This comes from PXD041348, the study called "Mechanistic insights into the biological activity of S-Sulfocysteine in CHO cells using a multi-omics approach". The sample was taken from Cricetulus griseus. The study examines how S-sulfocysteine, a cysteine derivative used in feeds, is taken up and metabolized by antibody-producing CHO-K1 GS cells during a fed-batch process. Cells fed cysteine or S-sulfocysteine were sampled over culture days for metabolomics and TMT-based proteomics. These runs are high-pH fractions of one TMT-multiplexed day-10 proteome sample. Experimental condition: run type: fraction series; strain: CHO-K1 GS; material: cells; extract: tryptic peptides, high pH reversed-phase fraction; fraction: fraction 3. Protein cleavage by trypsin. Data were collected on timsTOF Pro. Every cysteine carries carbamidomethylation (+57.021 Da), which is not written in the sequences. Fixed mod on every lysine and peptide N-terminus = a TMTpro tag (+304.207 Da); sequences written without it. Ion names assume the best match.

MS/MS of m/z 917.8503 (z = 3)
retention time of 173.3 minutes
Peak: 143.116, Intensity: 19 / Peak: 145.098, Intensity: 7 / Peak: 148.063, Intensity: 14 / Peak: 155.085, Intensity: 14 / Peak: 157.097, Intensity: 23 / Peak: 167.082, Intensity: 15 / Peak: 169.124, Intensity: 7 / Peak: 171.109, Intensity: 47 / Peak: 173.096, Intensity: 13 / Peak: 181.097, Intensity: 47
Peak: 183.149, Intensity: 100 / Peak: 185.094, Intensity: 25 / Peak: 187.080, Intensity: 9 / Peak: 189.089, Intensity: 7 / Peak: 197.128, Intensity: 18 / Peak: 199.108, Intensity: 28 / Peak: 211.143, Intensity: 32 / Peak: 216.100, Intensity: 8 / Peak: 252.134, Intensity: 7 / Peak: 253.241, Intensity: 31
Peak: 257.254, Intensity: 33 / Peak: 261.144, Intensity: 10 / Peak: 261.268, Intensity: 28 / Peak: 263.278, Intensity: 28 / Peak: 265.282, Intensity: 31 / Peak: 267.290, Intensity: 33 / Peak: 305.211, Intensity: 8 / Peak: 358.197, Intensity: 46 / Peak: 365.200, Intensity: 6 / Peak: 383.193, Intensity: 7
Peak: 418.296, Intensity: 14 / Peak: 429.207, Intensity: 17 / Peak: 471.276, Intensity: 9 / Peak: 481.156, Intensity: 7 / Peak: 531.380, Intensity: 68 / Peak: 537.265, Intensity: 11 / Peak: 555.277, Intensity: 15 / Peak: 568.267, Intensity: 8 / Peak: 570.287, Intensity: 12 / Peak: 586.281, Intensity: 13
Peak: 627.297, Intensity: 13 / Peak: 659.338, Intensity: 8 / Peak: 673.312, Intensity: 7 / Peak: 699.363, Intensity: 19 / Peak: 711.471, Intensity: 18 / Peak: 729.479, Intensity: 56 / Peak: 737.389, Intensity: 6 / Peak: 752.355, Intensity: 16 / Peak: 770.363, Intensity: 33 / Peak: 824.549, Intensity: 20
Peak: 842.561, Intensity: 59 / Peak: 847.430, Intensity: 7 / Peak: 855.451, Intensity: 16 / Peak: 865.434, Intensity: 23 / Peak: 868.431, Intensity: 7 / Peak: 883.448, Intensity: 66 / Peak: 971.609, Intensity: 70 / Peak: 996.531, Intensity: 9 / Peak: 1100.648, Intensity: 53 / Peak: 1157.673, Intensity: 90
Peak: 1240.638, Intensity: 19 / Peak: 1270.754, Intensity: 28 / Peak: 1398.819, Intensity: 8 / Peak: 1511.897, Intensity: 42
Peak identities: y1 at 148.063, y2 at 261.144, tag ion at 305.211, y3 at 358.197, internal PSPT at 383.193, b1 at 418.296, y4 at 471.276, b2 at 531.380, internal PSPTAT at 555.277, internal PTATSQ at 586.281, internal PTLEEG at 627.297, b4-H2O at 711.471, b4 at 729.479, b5-H2O at 824.549, b5 at 842.561, b6 at 971.609, b7 at 1100.648, b8 at 1157.673, y12 at 1240.638, b9 at 1270.754, b10 at 1398.819, b11 at 1511.897
Peptide candidates: {"IIPTLEEGLQLPSPTATSQLPLE": "high, 99%"}
Modified residues: only the fixed ones
Elemental formula: C118[13C]7H208N26[15N]2O40
Bond coverage: 14 of 22
Protein match: Heterogeneous nuclear ribonucleoprotein K (Hnrnpk, A0A8C2MJP9)
Position in protein: 104-126
Taxon: Cricetulus griseus